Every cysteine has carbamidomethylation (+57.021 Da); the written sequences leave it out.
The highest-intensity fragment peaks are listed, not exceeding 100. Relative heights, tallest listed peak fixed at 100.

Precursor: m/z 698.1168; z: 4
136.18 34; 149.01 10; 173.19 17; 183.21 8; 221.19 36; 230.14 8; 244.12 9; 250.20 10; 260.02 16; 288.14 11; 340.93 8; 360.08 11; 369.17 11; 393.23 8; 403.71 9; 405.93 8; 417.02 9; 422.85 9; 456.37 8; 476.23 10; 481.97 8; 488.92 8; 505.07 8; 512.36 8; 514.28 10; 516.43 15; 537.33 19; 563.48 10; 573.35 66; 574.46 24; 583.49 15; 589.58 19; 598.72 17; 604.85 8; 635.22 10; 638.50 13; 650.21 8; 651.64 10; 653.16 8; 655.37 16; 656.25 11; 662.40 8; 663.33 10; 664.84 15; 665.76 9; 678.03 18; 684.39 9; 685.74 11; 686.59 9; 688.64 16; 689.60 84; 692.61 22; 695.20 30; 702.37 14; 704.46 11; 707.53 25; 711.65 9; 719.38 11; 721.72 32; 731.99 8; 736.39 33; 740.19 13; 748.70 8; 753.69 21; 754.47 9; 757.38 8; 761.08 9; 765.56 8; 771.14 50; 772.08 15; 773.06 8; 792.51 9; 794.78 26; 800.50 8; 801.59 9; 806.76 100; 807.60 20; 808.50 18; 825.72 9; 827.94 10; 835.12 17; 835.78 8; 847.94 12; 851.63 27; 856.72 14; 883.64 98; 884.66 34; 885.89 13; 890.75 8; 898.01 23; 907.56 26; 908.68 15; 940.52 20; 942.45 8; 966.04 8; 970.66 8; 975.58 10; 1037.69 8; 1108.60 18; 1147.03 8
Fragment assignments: 136.18 = Y immonium, 393.23 = b4, 516.43 = y5, 573.35 = y6, 574.46 = y6 13C, 664.84 = b14^2, 721.72 = b15^2, 736.39 = y7, 765.56 = b8, 771.14 = b16^2, 806.76 = b17^2, 907.56 = y9, 908.68 = y9 13C, 942.45 = b20^2, 970.66 = b21^2
Top hit: AALHAATEIGAQHGLVAVTAGNYGGNLGR
Reliability: firm
Could also be: n/a
Modifications: none
Formula: C120H193N39O38
Calculated mass: 2788.4369 Da
Precursor error: +0.4 ppm
Backbone bonds with an ion: 11 of 28
From protein: Formylmethanofuran--tetrahydromethanopterin formyltransferase (ffsA, A0ABF7PFI7)
Order taken from the database: A1-H4, A5-E8, I9-G14, V18-A20, G25-R29

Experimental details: Origin (species): Methylorubrum extorquens PA1. Sample conditions: strain: PA1; material: bacterial cells; setting: in planta (Arabidopsis thaliana phyllosphere). Digestion protease: trypsin. Spectra were acquired by HCD fragmentation; the instrument was Orbitrap Fusion. Fragment masses are of low resolution, good to about 0.5 m/z.